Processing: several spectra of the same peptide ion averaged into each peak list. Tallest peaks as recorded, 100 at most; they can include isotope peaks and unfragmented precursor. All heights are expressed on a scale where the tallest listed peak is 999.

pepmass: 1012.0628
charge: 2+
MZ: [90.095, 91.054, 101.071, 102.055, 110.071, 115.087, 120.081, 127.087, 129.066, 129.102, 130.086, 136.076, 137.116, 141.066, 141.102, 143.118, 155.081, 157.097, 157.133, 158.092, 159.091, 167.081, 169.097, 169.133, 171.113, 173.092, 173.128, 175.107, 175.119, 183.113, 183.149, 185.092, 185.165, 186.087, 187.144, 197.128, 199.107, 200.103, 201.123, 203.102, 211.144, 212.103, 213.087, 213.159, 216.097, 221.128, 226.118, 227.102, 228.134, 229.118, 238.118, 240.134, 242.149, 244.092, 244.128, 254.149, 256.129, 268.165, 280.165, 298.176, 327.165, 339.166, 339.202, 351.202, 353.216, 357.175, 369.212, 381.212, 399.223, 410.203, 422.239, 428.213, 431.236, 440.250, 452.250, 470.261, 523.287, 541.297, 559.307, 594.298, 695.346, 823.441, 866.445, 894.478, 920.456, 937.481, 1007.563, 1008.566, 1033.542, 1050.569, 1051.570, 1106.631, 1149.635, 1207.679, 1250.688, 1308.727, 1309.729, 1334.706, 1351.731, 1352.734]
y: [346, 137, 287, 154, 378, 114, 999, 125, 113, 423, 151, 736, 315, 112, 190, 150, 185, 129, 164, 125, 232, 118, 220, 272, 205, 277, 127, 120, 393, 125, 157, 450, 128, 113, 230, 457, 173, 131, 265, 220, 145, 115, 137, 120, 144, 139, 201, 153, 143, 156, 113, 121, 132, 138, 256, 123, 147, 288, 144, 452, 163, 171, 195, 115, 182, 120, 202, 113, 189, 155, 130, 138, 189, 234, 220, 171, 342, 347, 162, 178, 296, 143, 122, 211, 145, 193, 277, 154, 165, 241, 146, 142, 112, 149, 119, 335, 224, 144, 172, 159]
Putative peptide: TT[Carbamyl]LTAAITTVLAKTYGGAAR
ID confidence: very high, 99%
Modifications: carbamylation on T2; Elemental formula: C88H151N25O29; Theoretical neutral mass: 2022.1110 Da; Share of listed intensity explained: 17%; Cleavages seen: 10 of 19; Order taken from the database: T1-I7, G16-A19
Assigned peaks: {"136.08": "imm(Y)", "158.09": "y1-17", "175.12": "y1", "431.24": "y5", "594.30": "y6", "695.35": "y7", "823.44": "y8", "894.48": "y9", "1007.56": "y10", "1008.57": "y10 M+1", "1106.63": "y11", "1207.68": "y12", "1308.73": "y13", "1309.73": "y13 M+1"}

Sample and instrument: In terms of species, the sample is from Escherichia coli. Method used for fragmentation: HCD.